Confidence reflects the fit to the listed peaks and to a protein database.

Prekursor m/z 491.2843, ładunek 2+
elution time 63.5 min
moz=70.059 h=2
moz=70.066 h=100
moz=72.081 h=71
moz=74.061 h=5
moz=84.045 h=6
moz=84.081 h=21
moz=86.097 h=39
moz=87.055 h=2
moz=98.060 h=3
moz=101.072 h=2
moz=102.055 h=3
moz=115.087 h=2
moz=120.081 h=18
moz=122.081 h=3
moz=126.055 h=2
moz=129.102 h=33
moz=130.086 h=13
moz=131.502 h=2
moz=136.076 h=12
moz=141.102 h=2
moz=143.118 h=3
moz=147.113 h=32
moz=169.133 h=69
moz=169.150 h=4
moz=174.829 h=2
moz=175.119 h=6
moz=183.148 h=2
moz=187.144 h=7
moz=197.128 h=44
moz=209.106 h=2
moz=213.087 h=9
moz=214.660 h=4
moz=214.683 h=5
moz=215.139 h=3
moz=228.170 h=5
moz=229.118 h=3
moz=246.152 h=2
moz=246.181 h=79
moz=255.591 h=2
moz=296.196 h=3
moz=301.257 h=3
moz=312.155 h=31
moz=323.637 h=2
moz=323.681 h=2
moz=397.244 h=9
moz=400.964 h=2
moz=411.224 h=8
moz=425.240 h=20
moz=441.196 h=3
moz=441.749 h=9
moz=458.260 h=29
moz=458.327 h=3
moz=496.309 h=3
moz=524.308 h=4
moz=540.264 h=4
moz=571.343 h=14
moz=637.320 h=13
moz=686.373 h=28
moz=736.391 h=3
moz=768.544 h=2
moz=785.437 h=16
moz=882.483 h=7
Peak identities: immonium P = 70.066; immonium V = 72.081; immonium K-NH3 = 84.081; immonium L/I = 86.097; y1-H2O = 129.102; y1-NH3 = 130.086; y1 = 147.113; a2 = 169.133; b2 = 197.128; int(PD) = 213.087; y2-H2O = 228.170; int(DL) = 229.118; y2 = 246.181; b3 = 296.196; int(PVD) = 312.155; b4 = 411.224; int(PVDL) = 425.240; int(DLPD) = 441.196; y8^2 = 441.749; y4 = 458.260; a5 = 496.309; b5 = 524.308; y5 = 571.343; int(PVDLPD) = 637.320; y6 = 686.373; b7 = 736.391; y7 = 785.437; y8 = 882.483
Assignment: VPVDLPDVK (confidence 0.99)
Molecular formula: C45H76N10O14
Bond coverage: 7 of 8
From protein: AAA+ ATPase domain-containing protein (PANT1444_LOCUS16440, A0A7S0HTR0)
Precursor neutral mass: 980.554 Da
Order taken from the database: P6-D7

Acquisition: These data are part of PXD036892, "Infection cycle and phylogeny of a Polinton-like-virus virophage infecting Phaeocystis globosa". The enzyme used for digestion was trypsin. Fragmentation mode: HCD.